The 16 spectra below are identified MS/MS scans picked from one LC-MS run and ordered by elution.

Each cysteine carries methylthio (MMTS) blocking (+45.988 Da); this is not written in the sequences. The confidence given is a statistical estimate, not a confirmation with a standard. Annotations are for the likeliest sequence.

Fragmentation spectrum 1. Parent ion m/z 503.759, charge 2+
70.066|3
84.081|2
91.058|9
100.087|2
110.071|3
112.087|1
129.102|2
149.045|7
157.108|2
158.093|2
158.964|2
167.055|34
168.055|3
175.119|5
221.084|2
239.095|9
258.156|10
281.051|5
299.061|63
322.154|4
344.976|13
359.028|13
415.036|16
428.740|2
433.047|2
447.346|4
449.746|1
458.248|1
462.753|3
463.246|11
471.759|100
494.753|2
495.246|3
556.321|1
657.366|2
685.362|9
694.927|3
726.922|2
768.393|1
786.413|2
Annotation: 175.119 = y1 +R; 322.154 = y2 +M[+15.9949]; 258.156 = b2 +RT; 556.321 = b5 +GIQ; 685.362 = b6 +E; 157.108 = y1-H2O; 158.093 = y1-NH3; 786.413 = y7-CH4SO; 657.366 = a6; 471.759 = precursor-CH4SO++; 494.753 = precursor-H2O++; 495.246 = precursor-NH3++; 112.087 = immonium R-NH3
Top hit: RTGIQEM[+15.9949]R [strong, 90%]
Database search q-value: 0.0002; Taxon: Homo sapiens

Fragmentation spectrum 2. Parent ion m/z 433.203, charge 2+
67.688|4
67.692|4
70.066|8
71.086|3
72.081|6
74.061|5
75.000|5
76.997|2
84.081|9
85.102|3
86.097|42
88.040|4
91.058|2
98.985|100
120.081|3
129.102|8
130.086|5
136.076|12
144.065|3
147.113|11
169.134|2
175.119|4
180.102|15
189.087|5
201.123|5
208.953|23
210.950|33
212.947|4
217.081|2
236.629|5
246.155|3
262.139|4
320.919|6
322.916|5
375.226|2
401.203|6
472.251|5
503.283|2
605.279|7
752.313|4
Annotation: 147.113 = y1 +K; 262.139 = y2 +D; 375.226 = y3 +L; 605.279 = y5 +DD; 752.313 = y6 +M[+15.9949]; 129.102 = y1-H2O; 130.086 = y1-NH3; 401.203 = precursor-CH4SO++; 84.081 = immonium K-NH3; 86.097 = immonium L/I; 88.040 = immonium D
Top hit: LM[+15.9949]DDLDK [very strong, 99%]
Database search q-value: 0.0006; Taxon: Homo sapiens

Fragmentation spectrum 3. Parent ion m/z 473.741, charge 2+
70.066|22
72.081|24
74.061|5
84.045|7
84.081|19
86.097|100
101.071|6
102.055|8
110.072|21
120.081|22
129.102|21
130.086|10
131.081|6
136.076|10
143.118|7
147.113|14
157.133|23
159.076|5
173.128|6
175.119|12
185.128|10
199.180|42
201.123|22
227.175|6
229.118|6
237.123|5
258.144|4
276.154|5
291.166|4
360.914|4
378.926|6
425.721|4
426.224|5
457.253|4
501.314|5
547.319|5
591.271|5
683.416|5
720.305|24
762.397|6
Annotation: 147.113 = y1 +K; 276.154 = y2 +E; 720.305 = y6; 227.175 = b2 +LI; 129.102 = y1-H2O; 130.086 = y1-NH3; 258.144 = y2-H2O; 199.180 = a2; 84.045 = immonium E-H2O; 84.081 = immonium K-NH3; 86.097 = immonium L/I; 102.055 = immonium E
Top hit: LIDAEEEK [strong, 90%]
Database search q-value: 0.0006; Taxon: Homo sapiens

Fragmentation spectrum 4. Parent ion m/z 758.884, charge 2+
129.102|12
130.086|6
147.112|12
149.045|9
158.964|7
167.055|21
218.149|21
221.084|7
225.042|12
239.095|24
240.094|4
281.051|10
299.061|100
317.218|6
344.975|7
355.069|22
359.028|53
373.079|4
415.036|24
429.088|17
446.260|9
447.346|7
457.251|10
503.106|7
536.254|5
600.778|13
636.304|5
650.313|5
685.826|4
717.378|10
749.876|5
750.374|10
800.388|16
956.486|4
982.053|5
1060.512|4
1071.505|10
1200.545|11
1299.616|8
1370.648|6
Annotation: 147.112 = y1 +K; 218.149 = y2 +A; 317.218 = y3 +V; 446.260 = y4 +E; 717.378 = y7 +GVD; 1060.512 = y10 +EVD; 457.251 = b4; 800.388 = b7 +EVD; 956.486 = b9 +GV; 1071.505 = b10 +D; 536.254 = b10++; 1200.545 = b11 +E; 600.778 = b11++; 1299.616 = b12 +V; 650.313 = b12++; 1370.648 = b13 +A; 685.826 = b13++; 129.102 = y1-H2O; 130.086 = y1-NH3; 749.876 = precursor-H2O++; 750.374 = precursor-NH3++
Top hit: RKGDEVDGVDEVAK [very strong, 99%]
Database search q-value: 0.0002; Taxon: Homo sapiens

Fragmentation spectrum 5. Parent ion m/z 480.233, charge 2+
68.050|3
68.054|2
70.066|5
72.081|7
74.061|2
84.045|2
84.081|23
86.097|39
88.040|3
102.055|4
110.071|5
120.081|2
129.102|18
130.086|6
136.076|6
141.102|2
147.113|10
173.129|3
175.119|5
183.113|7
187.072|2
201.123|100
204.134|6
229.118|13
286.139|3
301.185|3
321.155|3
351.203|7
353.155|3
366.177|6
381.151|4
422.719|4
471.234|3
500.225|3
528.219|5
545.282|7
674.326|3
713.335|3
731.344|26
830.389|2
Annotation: 147.113 = y1 +K; 204.134 = y2 +G; 351.203 = y3 +F; 545.282 = y5 +GH; 674.326 = y6 +E; 731.344 = y7 +G; 366.177 = y7++; 422.719 = y8++ +L; 229.118 = b2 +DL; 286.139 = b3 +G; 129.102 = y1-H2O; 130.086 = y1-NH3; 713.335 = y7-H2O; 88.040 = a1; 201.123 = a2; 187.072 = int(GE); 381.151 = int(GEGH); 84.045 = immonium E-H2O; 84.081 = immonium K-NH3; 86.097 = immonium L/I; 102.055 = immonium E; 110.071 = immonium H; 120.081 = immonium F
Top hit: DLGEGHFGK [very strong, 99%]
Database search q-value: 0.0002

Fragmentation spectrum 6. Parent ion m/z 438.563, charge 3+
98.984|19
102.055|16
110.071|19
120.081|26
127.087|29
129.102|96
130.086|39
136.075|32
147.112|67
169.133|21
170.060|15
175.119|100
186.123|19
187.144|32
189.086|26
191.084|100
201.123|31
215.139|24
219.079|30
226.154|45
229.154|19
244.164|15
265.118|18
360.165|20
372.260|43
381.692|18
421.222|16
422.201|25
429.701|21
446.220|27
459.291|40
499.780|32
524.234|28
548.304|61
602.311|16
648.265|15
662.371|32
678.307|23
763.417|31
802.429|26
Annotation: 147.112 = y1 +K; 372.260 = y3 +PK; 459.291 = y4 +S; 802.429 = y7 +DDL; 499.780 = y9++ +PV; 548.304 = y10++ +P; 219.079 = b2 +M[+15.9949]A; 129.102 = y1-H2O; 130.086 = y1-NH3; 678.307 = b7-CH4SO; 191.084 = a2; 524.234 = int(PPVDD)
Top hit: M[+15.9949]APPVDDLSPKK [very strong, 99%]
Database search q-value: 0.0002; Taxon: Homo sapiens

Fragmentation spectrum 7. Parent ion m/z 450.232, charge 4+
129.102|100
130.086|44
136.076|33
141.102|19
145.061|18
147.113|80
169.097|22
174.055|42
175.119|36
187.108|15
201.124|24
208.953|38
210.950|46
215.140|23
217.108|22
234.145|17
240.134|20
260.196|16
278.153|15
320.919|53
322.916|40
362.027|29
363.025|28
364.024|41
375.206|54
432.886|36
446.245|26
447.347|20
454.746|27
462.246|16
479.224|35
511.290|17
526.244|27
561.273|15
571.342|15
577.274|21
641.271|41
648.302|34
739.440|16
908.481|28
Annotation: 147.113 = y1 +K; 278.153 = y2 +M; 375.206 = y3 +P; 446.245 = y4 +A; 561.273 = y5 +D; 648.302 = y6 +S; 215.140 = b2 +IT; 908.481 = b8; 454.746 = b8++; 511.290 = b9++ +I; 129.102 = y1-H2O; 130.086 = y1-NH3
Top hit: ITHKGEIEIESDAPMK [very strong, 99%]
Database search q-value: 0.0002; Taxon: Homo sapiens

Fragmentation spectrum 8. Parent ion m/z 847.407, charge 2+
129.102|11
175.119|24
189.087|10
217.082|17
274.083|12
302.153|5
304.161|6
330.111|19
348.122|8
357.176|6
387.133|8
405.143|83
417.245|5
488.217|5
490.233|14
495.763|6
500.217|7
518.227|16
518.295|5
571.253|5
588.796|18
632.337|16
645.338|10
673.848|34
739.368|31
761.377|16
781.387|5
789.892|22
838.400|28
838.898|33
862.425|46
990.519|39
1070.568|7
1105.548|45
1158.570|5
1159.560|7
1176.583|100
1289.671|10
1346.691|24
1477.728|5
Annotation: 175.119 = y1 +R; 304.161 = y2 +E; 417.245 = y3 +L; 518.295 = y4 +T; 632.337 = y5 +N; 761.377 = y6 +E; 862.425 = y7 +T; 990.519 = y8 +K; 495.763 = y8++; 1105.548 = y9 +D; 1176.583 = y10 +A; 588.796 = y10++; 1289.671 = y11 +I; 645.338 = y11++; 1346.691 = y12 +G; 673.848 = y12++; 1477.728 = y13 +M; 739.368 = y13++; 789.892 = y14++ +T; 217.082 = b2 +DT; 348.122 = b3 +M; 405.143 = b4 +G; 518.227 = b5 +I; 1158.570 = y10-H2O; 1159.560 = y10-NH3; 330.111 = b3-H2O; 387.133 = b4-H2O; 500.217 = b5-H2O; 571.253 = b6-H2O; 189.087 = a2; 490.233 = a5; 838.400 = precursor-H2O++; 838.898 = precursor-NH3++; 302.153 = int(MGI); 357.176 = int(GIAD)
Top hit: DTMGIADKTENTLER [very strong, 99%]
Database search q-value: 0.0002; Taxon: Homo sapiens

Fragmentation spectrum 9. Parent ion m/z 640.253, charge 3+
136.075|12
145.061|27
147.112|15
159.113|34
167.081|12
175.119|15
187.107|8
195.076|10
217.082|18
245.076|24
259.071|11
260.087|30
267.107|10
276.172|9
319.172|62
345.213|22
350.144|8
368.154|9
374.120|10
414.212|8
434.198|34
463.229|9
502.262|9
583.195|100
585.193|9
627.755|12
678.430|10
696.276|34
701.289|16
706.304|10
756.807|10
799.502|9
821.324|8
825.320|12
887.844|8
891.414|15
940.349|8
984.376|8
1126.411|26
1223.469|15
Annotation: 175.119 = y1 +R; 319.172 = y3 +SG; 434.198 = y4 +D; 583.195 = y5 +C; 696.276 = y6 +L; 825.320 = y7 +E; 940.349 = y8 +D; 1126.411 = y10 +GE; 627.755 = y11++ +K; 701.289 = y12++ +F; 887.844 = y15++ +DEE; 145.061 = b2 +SG; 260.087 = b3 +D; 1223.469 = b11; 756.807 = y13-H2O++; 821.324 = y14-H2O++; 217.082 = int(DE-CO); 245.076 = int(DE); 276.172 = int(FK); 374.120 = int(DEE)
Top hit: SGDEEFKGEDELCDSGR [very strong, 99%]
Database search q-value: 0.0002; Taxon: Homo sapiens

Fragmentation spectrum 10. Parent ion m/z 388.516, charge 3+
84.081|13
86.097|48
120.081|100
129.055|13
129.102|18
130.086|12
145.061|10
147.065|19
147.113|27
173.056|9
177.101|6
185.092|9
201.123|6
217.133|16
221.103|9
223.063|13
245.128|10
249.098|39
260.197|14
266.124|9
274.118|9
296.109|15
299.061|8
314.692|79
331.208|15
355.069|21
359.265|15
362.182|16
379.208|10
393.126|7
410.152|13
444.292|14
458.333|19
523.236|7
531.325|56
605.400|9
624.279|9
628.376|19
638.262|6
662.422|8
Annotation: 147.113 = y1 +K; 296.109 = y2 +C; 410.152 = y3 +N; 523.236 = y4 +L; 638.262 = y5 +D; 266.124 = b2 +QH; 379.208 = b3 +L; 129.102 = y1-H2O; 130.086 = y1-NH3; 393.126 = y3-NH3; 249.098 = b2-NH3; 362.182 = b3-NH3; 624.279 = b5-NH3; 84.081 = immonium K-NH3; 86.097 = immonium L/I; 120.081 = immonium F
Top hit: QHLFDLNCK [very strong, 99%]
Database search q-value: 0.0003; Taxon: Homo sapiens

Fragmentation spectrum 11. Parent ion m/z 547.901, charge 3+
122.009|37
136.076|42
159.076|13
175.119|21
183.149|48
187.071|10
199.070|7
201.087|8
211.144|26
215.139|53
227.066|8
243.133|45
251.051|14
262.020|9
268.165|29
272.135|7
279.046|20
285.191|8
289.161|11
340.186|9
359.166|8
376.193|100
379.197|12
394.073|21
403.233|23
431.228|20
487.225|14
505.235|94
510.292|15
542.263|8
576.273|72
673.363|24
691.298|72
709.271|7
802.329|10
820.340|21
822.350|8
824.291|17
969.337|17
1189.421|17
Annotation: 175.119 = y1 +R; 289.161 = y2 +N; 376.193 = y3 +S; 505.235 = y4 +E; 576.273 = y5 +A; 691.298 = y6 +D; 820.340 = y7 +E; 969.337 = y8 +C; 1189.421 = y10 +GY; 243.133 = b2 +IE; 340.186 = b3 +P; 510.292 = b5 +LG; 822.350 = b7 +YC; 272.135 = y2-NH3; 359.166 = y3-NH3; 487.225 = y4-H2O; 802.329 = y7-H2O; 215.139 = a2; 159.076 = int(DA-CO); 183.149 = int(PL-CO); 187.071 = int(DA); 201.087 = int(AE); 211.144 = int(PL); 251.051 = int(CE-CO); 268.165 = int(PLG); 279.046 = int(CE); 394.073 = int(CED); 431.228 = int(PLGY); 709.271 = int(PLGYCE); 136.076 = immonium Y
Top hit: IEPLGYCEDAESNR [very strong, 99%]
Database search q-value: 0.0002; Taxon: Homo sapiens

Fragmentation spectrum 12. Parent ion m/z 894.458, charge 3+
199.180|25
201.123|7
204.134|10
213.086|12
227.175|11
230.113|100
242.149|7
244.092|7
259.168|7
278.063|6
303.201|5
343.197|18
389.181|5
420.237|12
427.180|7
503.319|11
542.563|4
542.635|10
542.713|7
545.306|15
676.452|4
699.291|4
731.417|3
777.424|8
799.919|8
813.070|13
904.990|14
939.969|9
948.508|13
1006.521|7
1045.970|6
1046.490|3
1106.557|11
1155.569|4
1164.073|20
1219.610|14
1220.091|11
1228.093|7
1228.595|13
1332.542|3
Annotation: 204.134 = y2 +GK; 303.201 = y3 +V; 503.319 = y5 +SL; 799.919 = y15++; 904.990 = y17++ +PL; 948.508 = y18++ +S; 1106.557 = y21++ +SND; 1164.073 = y22++ +D; 1228.093 = y23++ +Q; 227.175 = b2 +IL; 1155.569 = y22-NH3++; 199.180 = a2; 1228.595 = y23++ isotope
Top hit: ILQDSNDSPLAEREPGEVIDSLVGK [strong, 90%]
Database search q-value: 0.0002; Taxon: Homo sapiens

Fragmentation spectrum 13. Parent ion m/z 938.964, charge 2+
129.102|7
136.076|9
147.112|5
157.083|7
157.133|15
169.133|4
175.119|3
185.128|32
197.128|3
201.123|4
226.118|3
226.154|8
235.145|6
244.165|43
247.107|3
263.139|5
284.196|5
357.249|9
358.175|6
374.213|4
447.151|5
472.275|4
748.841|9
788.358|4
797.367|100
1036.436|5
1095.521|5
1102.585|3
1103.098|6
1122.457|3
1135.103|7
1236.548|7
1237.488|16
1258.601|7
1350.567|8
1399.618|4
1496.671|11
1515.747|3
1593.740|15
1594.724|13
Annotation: 147.112 = y1 +K; 244.165 = y2 +P; 357.249 = y3 +L; 472.275 = y4 +D; 1036.436 = y9; 1236.548 = y11 +SL; 1399.618 = y12 +Y; 1496.671 = y13 +P; 748.841 = y13++; 1593.740 = y14 +P; 797.367 = y14++; 185.128 = b2 +AI; 284.196 = b3 +V; 129.102 = y1-H2O; 226.154 = y2-H2O; 788.358 = y14-H2O++; 1258.601 = b12-H2O; 157.133 = a2; 169.133 = int(VP-CO); 197.128 = int(VP); 201.123 = int(SL); 358.175 = int(PPY); 136.076 = immonium Y
Top hit: AIVPPYSLCQTGEDLPK [very strong, 99%]
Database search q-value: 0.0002; Taxon: Homo sapiens

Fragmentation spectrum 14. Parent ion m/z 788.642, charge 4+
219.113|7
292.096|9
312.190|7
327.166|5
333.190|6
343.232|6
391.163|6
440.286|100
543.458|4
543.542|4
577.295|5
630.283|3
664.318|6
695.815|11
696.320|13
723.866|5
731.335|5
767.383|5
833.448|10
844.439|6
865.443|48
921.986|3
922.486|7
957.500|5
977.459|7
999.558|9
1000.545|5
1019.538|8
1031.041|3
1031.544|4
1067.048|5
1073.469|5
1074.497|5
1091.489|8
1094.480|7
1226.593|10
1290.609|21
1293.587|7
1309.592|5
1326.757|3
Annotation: 343.232 = y3 +PVK; 440.286 = y4 +P; 999.558 = y9; 723.866 = y13++; 767.383 = y14++ +S; 865.443 = y16++ +PV; 577.295 = y16+++; 921.986 = y17++ +L; 957.500 = y18++ +A; 1031.041 = y19++ +F; 292.096 = b3 +GSM[+15.9949]; 391.163 = b4 +V; 1091.489 = b11; 1309.592 = b13 +FA; 833.448 = y16-CH4SO++; 327.166 = b4-CH4SO; 1073.469 = b11-H2O; 1290.609 = b25-NH3++; 219.113 = int(AF); 1031.544 = y19++ isotope
Top hit: GSM[+15.9949]VGPFQEAAFALPVSGM[+15.9949]DKPVFTDPPVK [strong, 90%]
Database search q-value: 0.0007; Taxon: Homo sapiens

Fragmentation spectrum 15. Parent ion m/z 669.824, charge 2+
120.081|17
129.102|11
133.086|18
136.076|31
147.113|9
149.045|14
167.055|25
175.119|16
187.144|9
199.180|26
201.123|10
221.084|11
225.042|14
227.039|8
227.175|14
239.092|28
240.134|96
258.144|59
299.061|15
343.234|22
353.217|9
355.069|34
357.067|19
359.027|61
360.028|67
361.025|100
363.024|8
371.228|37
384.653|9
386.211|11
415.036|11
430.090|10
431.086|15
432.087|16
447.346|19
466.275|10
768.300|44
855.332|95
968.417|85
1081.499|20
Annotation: 175.119 = y1 +R; 768.300 = y6; 384.653 = y6++; 855.332 = y7 +S; 968.417 = y8 +I; 1081.499 = y9 +I; 258.144 = b3 +GSI; 371.228 = b4 +I; 240.134 = b3-H2O; 353.217 = b4-H2O; 343.234 = a4; 199.180 = int(II-CO); 201.123 = int(SI); 227.175 = int(II)
Top hit: GSIIISPCVVCR [strong, 90%]
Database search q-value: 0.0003; Taxon: Homo sapiens

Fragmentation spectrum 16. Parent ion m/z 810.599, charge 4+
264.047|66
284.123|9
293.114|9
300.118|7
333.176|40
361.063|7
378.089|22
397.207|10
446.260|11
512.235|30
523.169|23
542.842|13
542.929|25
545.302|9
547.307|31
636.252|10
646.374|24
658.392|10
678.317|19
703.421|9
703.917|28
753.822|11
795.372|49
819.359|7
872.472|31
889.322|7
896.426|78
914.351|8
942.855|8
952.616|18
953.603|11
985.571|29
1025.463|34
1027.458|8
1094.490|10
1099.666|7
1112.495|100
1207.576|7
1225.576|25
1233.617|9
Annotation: 333.176 = y3 +GEK; 446.260 = y4 +I; 547.307 = y5 +T; 646.374 = y6 +V; 795.372 = y7 +C; 896.426 = y8 +T; 1025.463 = y9 +E; 1112.495 = y10 +S; 1225.576 = y11 +L; 264.047 = b2 +CN; 378.089 = b3 +N; 889.322 = b8; 1094.490 = y10-H2O; 1207.576 = y11-H2O; 361.063 = b3-NH3; 942.855 = b17-NH3++; 284.123 = int(PGE); 397.207 = int(PGEI); 512.235 = int(PGEID); 678.317 = int(PSHELN)
Top hit: CNNPGEIDVPSHELNCSLLSETCVTIGEK [strong, 90%]
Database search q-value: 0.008; Taxon: Homo sapiens

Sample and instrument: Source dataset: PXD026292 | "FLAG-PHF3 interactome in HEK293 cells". The sample under study is from Homo sapiens. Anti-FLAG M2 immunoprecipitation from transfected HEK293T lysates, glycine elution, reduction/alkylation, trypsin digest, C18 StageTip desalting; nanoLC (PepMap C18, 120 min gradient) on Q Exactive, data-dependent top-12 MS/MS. Experimental condition: strain: HEK293T; material: cells (anti-FLAG immunoprecipitate); time: 48 h after transfection. Peptides were produced with trypsin as the protease. Acquired on Q Exactive with HCD.